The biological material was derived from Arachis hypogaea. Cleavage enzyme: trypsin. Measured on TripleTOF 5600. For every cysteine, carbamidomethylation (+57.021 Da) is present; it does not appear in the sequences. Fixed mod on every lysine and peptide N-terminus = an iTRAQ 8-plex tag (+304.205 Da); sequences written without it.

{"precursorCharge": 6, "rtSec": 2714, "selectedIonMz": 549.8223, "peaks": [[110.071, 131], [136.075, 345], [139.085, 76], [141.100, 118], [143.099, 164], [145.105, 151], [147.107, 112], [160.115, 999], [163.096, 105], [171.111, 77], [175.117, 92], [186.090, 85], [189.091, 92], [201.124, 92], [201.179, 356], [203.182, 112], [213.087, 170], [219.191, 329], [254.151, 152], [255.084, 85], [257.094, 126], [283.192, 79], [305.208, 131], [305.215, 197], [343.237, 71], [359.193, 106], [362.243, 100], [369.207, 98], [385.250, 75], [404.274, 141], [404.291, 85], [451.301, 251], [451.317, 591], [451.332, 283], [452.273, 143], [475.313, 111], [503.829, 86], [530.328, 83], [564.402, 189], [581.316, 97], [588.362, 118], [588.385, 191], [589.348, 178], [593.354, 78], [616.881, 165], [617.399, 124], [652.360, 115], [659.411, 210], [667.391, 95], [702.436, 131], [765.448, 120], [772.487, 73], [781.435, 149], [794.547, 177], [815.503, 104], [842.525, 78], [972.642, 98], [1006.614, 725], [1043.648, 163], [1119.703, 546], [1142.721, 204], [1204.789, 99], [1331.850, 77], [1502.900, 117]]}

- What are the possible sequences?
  {"GKPDLIVGNYSDGNIVASLLAHK": "99%"}

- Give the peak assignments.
  imm. H (110.07), imm. Y (136.08), whole tag (305.22), y1 (451.32), y2 (588.39), y3 (659.41), y4 (772.49), b2 (794.55), b4 (1006.61), y7 (1043.65), b5 (1119.70), y8 (1142.72), b7 (1331.85), b9 (1502.90)
Likely interfering peptide: FEALVNHLIER [z=3] - y1 (175.12), y4 (530.33), b3 (652.36), y5 (667.39), b4 (765.45), y6 (781.44)